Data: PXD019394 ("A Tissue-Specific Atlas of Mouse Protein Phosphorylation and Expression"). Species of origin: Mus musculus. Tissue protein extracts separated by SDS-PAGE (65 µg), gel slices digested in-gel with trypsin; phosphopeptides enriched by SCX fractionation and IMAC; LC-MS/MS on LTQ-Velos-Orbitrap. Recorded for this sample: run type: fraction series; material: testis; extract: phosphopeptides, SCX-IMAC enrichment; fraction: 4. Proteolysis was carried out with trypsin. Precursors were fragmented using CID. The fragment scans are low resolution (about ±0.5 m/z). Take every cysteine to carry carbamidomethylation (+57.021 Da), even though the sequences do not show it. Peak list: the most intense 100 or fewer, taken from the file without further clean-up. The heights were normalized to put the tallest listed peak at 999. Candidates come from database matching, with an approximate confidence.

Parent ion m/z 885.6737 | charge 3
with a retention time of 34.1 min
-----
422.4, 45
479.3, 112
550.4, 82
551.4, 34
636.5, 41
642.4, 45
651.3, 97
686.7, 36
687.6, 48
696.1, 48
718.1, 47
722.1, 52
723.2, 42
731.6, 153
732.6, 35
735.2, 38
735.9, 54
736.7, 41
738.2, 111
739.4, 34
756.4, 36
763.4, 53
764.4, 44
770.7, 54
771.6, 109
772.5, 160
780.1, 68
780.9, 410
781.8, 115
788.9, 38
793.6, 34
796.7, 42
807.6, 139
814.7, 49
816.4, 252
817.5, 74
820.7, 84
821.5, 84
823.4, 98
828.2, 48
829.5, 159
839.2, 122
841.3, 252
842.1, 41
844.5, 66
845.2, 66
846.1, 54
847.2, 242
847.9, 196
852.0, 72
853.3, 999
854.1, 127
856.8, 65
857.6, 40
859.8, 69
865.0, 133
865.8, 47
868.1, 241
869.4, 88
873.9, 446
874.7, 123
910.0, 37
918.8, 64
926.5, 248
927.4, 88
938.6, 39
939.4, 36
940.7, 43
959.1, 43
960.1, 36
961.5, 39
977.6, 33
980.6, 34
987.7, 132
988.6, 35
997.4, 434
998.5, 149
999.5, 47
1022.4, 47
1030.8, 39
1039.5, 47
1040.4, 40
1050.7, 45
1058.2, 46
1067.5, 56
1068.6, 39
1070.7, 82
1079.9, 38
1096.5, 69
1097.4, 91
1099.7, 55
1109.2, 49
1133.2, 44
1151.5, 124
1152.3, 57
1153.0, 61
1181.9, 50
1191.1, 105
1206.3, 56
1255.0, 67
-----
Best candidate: GES(+79.97)PACS(+79.97)DHESGNAVASTSTAGFQK [weak, 50%]; GES(+79.97)PACSDHES(+79.97)GNAVASTSTAGFQK [weak, 50%]
These differ only in where the modification sits.
Observed mass: 2653.999 Da
Ions assigned for the leading candidate: 479.3 y4, 550.4 y5, 551.4 y5 isotope, 651.3 y6, 738.2 y7, 780.9 b15-98(2+), 816.4 b16-98(2+), 820.7 b15-18(2+), 829.5 b15(2+), 839.2 y8, 853.3 p-98(3+), 859.8 b17-98(2+), 926.5 y9, 927.4 y9 isotope, 987.7 y19(2+), 997.4 y10, 998.5 y10 isotope, 1096.5 y11, 1151.5 y22(2+), 1191.1 b23(2+)